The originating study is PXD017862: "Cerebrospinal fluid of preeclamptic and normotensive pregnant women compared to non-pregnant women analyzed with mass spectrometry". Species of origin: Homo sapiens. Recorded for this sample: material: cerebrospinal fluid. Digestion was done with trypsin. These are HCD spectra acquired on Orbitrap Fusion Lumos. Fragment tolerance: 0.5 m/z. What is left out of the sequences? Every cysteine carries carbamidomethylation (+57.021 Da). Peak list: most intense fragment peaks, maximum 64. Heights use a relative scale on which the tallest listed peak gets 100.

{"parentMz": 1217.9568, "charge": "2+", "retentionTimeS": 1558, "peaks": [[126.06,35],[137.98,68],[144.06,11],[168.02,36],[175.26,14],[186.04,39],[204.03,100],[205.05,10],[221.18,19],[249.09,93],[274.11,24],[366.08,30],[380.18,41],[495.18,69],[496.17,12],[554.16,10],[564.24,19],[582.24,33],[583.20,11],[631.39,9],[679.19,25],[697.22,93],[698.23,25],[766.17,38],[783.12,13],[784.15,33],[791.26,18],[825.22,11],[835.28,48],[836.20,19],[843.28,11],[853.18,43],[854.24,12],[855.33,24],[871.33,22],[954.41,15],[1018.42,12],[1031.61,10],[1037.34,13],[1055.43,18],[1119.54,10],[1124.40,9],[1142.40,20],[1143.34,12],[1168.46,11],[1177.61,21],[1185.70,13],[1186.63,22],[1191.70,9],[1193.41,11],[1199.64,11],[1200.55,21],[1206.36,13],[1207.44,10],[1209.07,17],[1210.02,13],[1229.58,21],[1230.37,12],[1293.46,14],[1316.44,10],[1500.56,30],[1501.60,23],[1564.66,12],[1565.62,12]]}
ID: [-17.0265]-QHMDSDSSPSSSSTYCNQM[+15.9949]MR (55%); [-17.0265]-QHMDSDSSPSSSSTYCNQMM[+15.9949]R (45%)
The peaks do not settle the modification site.
Observed mass: 2433.899 Da
Labelled peaks (top candidate):
175.26  y1 +R
855.33  y6
1018.42  y7 +Y
1119.54  y8 +T
1206.36  y9 +S
1293.46  y10 +S
1564.66  y13 +PSS
249.09  b2 +[-17.0265]-QH
380.18  b3 +M
495.18  b4 +D
582.24  b5 +S
697.22  b6 +D
784.15  b7 +S
871.33  b8 +S
1055.43  b10 +PS
1142.40  b11 +S
1229.58  b12 +S
1316.44  b13 +S
679.19  b6-H2O
766.17  b7-H2O
1037.34  b10-H2O
1124.40  b11-H2O
221.18  a2
554.16  a5
843.28  a8
564.24  b5-H2O or y4-NH3
1209.07  prec-H2O++
496.17  b4 M+1
583.20  b5 M+1
698.23  b6 M+1
1143.34  b11 M+1
1207.44  y9 M+1
1565.62  y13 M+1